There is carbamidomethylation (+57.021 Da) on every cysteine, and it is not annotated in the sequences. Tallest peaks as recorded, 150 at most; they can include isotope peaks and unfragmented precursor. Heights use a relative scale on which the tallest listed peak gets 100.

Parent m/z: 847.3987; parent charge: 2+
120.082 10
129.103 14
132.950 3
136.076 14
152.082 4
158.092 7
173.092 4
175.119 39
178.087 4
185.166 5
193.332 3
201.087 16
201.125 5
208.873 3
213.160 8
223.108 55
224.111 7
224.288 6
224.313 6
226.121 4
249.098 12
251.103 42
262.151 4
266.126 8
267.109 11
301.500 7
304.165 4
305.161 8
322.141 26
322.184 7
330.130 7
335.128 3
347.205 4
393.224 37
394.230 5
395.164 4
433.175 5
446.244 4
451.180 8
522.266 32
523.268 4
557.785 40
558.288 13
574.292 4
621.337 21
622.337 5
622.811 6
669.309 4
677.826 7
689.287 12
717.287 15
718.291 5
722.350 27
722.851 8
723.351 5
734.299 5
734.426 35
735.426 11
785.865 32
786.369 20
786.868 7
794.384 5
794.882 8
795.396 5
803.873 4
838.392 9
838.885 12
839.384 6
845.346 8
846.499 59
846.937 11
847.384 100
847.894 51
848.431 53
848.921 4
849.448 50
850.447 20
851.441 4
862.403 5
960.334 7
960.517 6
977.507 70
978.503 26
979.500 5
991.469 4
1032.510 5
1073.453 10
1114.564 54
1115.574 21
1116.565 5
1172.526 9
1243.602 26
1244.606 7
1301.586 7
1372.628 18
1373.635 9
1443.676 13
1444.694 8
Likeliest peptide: SYAEEHQDLVEAFR
Estimated confidence: near certain
Also possible: n/a
Mods: none; Elemental formula: C74H108N20O26; Calculated monoisotopic mass: 1692.7744 Da; Error: +5.0 ppm; Bonds covered: 13 of 13; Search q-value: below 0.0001; Source protein: GntR family transcriptional regulator (OGH68_09595, A0ABY6I414); Order not shown by the fragments: none
Interpreted peaks:
- F immonium, 120.082
- Y immonium, 136.076
- y(1)-NH3, 158.092
- AE-CO internal, 173.092
- y(1), 175.119
- LV-CO internal, 185.166
- AE internal, 201.087
- LV internal, 213.160
- a(2), 223.108
- a(2) iso1, 224.111
- EH-H2O internal, 249.098
- b(2), 251.103
- HQ internal, 266.126
- EH internal, 267.109
- y(2)-NH3, 305.161
- b(3), 322.141
- y(2), 322.184
- AEE internal, 330.130
- y(3), 393.224
- y(3) iso1, 394.230
- b(4)-H2O, 433.175
- b(4), 451.180
- y(4), 522.266
- y(4) iso1, 523.268
- y(9)(2+), 557.785
- y(9)(2+) iso1, 558.288
- y(5), 621.337
- y(5) iso1, 622.337
- y(11)-H2O(2+), 677.826
- a(6), 689.287
- b(6), 717.287
- b(6) iso1, 718.291
- y(12)(2+), 722.350
- y(12)(2+) iso1, 722.851
- y(12)(2+) iso2, 723.351
- y(6), 734.426
- y(6) iso1, 735.426
- y(13)-H2O(2+), 794.882
- y(13)(2+), 803.873
- parent-H2O(2+), 838.392
- parent-NH3(2+), 838.885
- parent-NH3(2+) iso1, 839.384
- b(7), 845.346
- y(7), 849.448
- y(7) iso1, 850.447
- y(8), 977.507
- y(8) iso1, 978.503
- y(8) iso2, 979.500
- b(9), 1073.453
- y(9), 1114.564
- y(9) iso1, 1115.574
- b(10), 1172.526
- y(10), 1243.602
- y(10) iso1, 1244.606
- b(11), 1301.586
- y(12), 1443.676

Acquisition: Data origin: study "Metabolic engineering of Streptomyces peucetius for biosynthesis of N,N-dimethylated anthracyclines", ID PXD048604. The biological source of the sample is Streptomyces peucetius subsp. caesius. Cleaved with trypsin. For these measurements the instrument was Q Exactive HF and fragmentation was done by HCD.